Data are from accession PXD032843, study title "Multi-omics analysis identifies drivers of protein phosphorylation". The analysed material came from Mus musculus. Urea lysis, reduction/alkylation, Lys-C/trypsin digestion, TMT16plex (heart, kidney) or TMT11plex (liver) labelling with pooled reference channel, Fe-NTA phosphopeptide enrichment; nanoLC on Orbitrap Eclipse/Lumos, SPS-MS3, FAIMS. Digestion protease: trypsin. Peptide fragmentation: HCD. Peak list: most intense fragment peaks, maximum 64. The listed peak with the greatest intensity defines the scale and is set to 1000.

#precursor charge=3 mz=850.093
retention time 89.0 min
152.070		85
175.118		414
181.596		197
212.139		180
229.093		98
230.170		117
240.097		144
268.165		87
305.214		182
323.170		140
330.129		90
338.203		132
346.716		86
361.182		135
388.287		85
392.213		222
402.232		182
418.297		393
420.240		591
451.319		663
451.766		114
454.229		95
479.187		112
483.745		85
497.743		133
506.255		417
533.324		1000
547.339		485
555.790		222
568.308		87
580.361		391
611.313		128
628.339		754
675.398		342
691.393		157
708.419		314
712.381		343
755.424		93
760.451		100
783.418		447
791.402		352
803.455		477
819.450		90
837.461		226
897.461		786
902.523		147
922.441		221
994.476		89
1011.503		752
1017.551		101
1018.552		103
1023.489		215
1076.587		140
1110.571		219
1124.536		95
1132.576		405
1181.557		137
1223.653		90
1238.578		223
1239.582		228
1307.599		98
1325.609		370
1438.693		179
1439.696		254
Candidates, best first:
  (+304.21)-LEQQVDDLEGS(+79.97)LEQEK(+304.21) 0.99
Modifications: a TMTpro tag on the N-terminus, phosphorylation on S11 and a TMTpro tag on K16
Calculated mass: 2547.2602 Da
Bonds covered: 11 of 15
Residues whose order the peaks leave open: L8-L12
Fragment annotation:
y1: 451.319
b2: 547.339
b4: 803.455
b7: 1132.576
b1: 418.297
y2: 580.361
b3: 675.398
y3: 708.419
y4: 837.461
whole tag: 305.214
y3-NH3: 691.393
b5: 902.523
y7-H3PO4: 1076.587
b6 isotope: 1018.552
b6: 1017.551
int. VDD: 330.129
y4-H2O: 819.450